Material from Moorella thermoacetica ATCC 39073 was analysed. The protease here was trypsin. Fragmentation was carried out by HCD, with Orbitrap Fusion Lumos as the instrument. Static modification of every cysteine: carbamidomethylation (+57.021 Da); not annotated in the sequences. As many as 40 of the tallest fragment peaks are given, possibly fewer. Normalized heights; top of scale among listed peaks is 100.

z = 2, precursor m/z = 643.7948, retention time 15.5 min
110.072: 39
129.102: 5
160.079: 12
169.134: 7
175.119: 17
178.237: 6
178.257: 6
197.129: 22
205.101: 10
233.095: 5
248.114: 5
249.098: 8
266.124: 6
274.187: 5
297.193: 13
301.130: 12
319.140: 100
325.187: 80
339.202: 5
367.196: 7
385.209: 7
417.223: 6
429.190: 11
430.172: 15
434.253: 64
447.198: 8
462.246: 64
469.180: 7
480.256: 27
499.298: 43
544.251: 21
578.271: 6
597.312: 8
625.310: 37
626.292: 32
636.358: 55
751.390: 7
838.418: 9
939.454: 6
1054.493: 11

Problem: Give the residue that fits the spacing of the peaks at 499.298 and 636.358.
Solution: Here the gap is 137.060, a match for histidine (H) with its residue mass of 137.059.

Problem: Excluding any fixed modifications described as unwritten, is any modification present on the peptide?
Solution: Yes. To report: deamidation on N6.

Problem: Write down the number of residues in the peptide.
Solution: The peptide has 11 residues.

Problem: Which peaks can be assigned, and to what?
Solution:
mz,ion
175.119,y1 +R
499.298,y4 +PNI
636.358,y5 +H
751.390,y6 +N[Deamidated]
838.418,y7 +S
1054.493,y9 +DT
578.271,y10++ +T
233.095,b2 +MT
205.101,a2
325.187,int. PNI
462.246,int. HPNI
110.072,H immonium

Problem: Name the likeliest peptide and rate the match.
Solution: MTDTSN[Deamidated]HPNIR [0.99]

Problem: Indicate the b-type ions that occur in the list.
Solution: b2.

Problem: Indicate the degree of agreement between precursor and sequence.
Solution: m/z calculated: 643.7933. Resulting error: +2.3 ppm.